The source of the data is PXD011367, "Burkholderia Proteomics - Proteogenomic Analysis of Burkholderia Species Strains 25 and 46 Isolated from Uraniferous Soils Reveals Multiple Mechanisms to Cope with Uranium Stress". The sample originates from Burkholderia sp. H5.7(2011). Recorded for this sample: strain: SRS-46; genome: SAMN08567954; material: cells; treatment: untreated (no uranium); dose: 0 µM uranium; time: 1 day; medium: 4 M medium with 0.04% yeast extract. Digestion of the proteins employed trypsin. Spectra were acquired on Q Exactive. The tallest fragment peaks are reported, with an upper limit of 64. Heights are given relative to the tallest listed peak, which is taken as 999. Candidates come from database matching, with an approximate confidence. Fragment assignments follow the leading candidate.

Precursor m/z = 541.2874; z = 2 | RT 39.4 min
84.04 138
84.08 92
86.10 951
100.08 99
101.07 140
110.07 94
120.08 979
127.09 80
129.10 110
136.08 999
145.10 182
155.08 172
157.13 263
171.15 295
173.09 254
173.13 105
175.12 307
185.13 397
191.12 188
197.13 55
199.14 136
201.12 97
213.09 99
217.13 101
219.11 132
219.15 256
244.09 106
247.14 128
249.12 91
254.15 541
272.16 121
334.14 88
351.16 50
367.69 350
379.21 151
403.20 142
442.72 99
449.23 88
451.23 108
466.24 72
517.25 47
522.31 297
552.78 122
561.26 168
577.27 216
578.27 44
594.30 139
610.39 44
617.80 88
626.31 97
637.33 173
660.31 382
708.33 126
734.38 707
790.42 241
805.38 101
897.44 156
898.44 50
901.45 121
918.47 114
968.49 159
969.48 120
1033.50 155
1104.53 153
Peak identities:
Imm-L/I 86.10
Imm-F 120.08
Imm-Y 136.08
a2+ 157.13
internal TV-CO 173.13
y1+ 175.12
b2+ 185.13
internal TV 201.12
internal PD 213.09
internal FT 249.12
y6++ 367.69
y7++ 449.23
y4+ 522.31
y5+ 637.33
y6+ 734.38
y7+ 897.44
y8+ 968.49
Best match: IAYPDFTVR, 99%
Chemical formula: C51H76N12O14 | Monoisotopic mass: 1080.5604 Da | Error: -0.1 ppm | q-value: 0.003 | Precursor neutral mass: 1080.560 Da